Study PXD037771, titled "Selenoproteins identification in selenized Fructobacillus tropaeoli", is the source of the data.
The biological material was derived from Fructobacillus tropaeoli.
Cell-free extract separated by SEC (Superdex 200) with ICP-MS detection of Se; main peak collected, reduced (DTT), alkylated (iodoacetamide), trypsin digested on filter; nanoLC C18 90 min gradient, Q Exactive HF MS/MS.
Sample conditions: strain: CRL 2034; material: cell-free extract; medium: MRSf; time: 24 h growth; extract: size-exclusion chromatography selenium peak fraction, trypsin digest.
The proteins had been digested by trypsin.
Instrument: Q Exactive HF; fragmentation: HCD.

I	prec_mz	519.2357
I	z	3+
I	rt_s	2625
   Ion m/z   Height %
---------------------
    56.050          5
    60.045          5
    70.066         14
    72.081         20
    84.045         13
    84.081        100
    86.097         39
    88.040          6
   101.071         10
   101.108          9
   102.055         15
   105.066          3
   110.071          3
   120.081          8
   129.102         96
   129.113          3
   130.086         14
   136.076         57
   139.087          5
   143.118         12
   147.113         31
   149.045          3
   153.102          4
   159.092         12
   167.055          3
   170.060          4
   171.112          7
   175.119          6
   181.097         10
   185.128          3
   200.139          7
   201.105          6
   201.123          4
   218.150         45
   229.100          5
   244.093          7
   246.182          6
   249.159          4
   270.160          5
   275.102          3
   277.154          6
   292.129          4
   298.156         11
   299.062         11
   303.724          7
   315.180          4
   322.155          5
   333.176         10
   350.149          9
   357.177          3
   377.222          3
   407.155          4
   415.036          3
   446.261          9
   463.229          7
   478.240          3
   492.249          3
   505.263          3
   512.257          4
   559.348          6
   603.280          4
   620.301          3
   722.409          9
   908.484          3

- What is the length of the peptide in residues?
  13 amino acid residues.

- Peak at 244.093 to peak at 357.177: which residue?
  That is a gap of 113.084, so it matches leucine or isoleucine (L/I) (residue mass 113.084).

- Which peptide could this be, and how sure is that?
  {"QDLTDAEYQDMVK": "99%"}

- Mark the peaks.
    72.081 immonium V
  84.045 immonium E-H2O
  84.081 immonium K-NH3
  86.097 immonium L/I
  88.040 immonium D
  101.071 a1
  101.108 immonium K
  102.055 immonium E
  129.102 y1-H2O
  130.086 y1-NH3
  136.076 immonium Y
  147.113 y1
  244.093 b2
  246.182 y2
  357.177 b3
  377.222 y3
  407.155 int YQD
  492.249 y4
  603.280 y5-NH3

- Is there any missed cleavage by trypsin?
  Zero.

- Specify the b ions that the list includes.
  b2 and b3.

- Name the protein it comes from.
  Glucose-6-phosphate 1-dehydrogenase (zwf, A0ABN9YYD4), residues 48 to 60.

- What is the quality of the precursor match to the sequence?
  Calc. m/z 519.2363, error -1.2 ppm.